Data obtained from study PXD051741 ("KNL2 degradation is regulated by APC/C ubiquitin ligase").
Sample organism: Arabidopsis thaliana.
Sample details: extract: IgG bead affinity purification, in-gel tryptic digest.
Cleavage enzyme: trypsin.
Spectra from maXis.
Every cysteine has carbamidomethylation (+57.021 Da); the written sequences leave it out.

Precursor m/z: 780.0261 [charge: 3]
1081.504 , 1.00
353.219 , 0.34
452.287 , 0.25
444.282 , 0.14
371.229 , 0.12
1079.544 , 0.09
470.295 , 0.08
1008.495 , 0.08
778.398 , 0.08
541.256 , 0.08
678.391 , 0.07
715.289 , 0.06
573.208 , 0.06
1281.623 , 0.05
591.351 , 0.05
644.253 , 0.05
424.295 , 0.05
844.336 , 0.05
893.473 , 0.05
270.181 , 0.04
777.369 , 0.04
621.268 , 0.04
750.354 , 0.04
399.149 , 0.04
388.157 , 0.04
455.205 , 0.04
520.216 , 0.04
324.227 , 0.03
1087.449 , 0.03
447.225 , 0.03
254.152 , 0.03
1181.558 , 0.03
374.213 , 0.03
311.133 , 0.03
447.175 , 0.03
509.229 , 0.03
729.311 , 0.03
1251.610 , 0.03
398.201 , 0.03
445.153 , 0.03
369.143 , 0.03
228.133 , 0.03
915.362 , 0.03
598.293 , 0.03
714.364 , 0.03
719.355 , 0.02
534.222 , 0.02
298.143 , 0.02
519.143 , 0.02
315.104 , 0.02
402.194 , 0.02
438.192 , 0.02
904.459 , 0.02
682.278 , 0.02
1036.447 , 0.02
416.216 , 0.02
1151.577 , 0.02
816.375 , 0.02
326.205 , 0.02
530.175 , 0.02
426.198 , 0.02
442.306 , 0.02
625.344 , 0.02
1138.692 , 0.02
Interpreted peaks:
mz,ion
444.282,y4
445.153,b4
573.208,b5
591.351,y5
644.253,b6
678.391,y6
715.289,b7
844.336,b8
893.473,y8
915.362,b9
1008.495,y9
1079.544,y10
1087.449,b11
1251.610,y12
Call: ADEEQAAEATATAADSQSFPSLK
Chance of being right: 99%
Other contenders: none in contention
Modifications: none
Formula: C97H152N26O41
Share of listed intensity explained: 20%
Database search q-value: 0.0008
Precursor neutral mass: 2337.056 Da